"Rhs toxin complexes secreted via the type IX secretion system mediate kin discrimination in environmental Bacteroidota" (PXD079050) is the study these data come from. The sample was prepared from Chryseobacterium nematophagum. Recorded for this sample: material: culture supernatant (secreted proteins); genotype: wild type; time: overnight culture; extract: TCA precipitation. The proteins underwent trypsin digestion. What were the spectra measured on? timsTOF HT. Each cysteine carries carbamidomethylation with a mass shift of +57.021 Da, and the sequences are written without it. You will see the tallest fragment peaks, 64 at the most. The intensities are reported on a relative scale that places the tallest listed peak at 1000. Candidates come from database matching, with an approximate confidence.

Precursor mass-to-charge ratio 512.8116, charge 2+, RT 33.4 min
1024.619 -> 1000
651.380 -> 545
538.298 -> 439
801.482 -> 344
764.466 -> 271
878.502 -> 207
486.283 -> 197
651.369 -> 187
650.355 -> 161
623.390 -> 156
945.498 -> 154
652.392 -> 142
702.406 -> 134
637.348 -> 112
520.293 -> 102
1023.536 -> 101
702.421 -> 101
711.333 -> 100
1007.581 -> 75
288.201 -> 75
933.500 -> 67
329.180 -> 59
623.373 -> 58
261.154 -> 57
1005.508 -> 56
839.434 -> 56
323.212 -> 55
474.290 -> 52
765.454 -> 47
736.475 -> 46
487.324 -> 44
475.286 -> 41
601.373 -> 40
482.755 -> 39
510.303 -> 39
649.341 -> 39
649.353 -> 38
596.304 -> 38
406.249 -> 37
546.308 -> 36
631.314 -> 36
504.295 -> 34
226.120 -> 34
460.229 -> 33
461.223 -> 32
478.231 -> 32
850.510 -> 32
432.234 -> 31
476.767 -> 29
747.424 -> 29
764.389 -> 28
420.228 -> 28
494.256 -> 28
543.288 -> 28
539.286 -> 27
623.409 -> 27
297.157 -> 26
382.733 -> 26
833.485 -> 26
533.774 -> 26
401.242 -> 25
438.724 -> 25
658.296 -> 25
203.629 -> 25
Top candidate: unidentified
Precursor neutral mass: 1023.609 Da